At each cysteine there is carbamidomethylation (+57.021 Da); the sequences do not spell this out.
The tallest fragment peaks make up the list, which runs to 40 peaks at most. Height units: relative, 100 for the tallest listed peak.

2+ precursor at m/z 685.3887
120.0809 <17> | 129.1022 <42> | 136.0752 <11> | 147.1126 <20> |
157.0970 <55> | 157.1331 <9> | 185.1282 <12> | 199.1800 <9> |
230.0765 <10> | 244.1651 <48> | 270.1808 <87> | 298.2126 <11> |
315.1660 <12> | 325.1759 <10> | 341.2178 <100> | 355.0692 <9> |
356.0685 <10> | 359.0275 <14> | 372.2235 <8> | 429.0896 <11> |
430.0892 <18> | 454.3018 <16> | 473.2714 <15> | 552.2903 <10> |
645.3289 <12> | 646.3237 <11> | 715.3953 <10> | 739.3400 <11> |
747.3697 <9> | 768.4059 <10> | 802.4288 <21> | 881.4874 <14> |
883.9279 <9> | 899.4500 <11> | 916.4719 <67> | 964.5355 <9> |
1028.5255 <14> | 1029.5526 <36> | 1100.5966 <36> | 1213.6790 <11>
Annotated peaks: 341.2178: b3, 270.1808: b2, 916.4719: y8, 157.0970: b1, 244.1651: y2, 129.1022: a1, 1100.5966: y10, 1029.5526: y9, 802.4288: y7, 147.1126: y1, 454.3018: b4, 473.2714: y4, 315.1660: int(INS), 185.1282: int(IA), 1213.6790: y11, 899.4500: y8-NH3, 298.2126: int(IAI), 715.3953: y6, 157.1331: int(IA-CO), 372.2235: y3
Best match: (carb)-IIAINSELTQPK (confidence 99%)
Elemental formula: C60H104N16O20; Calculated monoisotopic mass: 1368.7613 Da; Mass error: +1.1 ppm; Backbone bonds with an ion: 10 of 11; Protein: Fatty acyl-CoA reductase 1 (FAR1, Q8WVX9); Location: 79-90

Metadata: The origin of the sample is Homo sapiens. Conditions of this sample: strain: U2OS; treatment: hydroxyurea; time: 24 h; extract: His10-SUMO-2 conjugate purification (denaturing). Digestion protease: trypsin. Fragmentation = HCD.